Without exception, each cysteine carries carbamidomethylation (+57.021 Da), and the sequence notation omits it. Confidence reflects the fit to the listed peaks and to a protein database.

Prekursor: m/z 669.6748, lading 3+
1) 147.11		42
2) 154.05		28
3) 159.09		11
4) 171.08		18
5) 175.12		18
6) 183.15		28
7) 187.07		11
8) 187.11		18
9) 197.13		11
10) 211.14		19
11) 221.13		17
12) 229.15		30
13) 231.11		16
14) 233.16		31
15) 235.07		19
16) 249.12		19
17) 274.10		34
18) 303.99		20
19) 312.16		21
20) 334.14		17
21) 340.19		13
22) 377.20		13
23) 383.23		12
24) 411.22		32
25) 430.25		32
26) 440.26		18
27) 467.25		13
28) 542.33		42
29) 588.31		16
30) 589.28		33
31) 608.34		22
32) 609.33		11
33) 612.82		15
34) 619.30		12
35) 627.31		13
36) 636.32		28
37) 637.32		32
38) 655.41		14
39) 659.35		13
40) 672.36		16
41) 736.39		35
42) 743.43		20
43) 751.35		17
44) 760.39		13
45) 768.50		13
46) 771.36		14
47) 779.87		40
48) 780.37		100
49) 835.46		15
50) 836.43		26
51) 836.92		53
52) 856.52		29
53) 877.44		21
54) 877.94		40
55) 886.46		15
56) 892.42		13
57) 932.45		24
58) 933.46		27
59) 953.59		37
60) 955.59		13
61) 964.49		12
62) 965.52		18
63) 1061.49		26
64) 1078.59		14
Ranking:
- PVDVPEVPLEGDTASAPWK (near certain, 99%)
PTMs: none
Molecular formula: C91H139N21O30
Calculated mass: 2005.9997 Da
Precursor mass error: +1.4 ppm
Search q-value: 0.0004
Organism: Bos taurus
Order not fixed by the main ion series: P1-V2, P5-E6, P8-L9, G11-D12, S15-A16, P17-W18
Peak identities:
147.11 → y1
159.09 → immonium W
197.13 → b2
274.10 → internal GDT
312.16 → b3
340.19 → internal PLE
383.23 → a4
411.22 → b4
430.25 → y3
588.31 → y5
619.30 → b6-18
627.31 → y12-18^2+
636.32 → y12^2+
637.32 → b6
659.35 → y6
736.39 → b7
760.39 → y7
932.45 → y9
933.46 → y9 isotope
1061.49 → y10

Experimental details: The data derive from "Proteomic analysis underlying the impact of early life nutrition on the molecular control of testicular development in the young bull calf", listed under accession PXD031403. This one is from Bos taurus. The sample: material: testes parenchyma. Enzyme: trypsin. For these measurements the instrument was Q Exactive and fragmentation was done by HCD.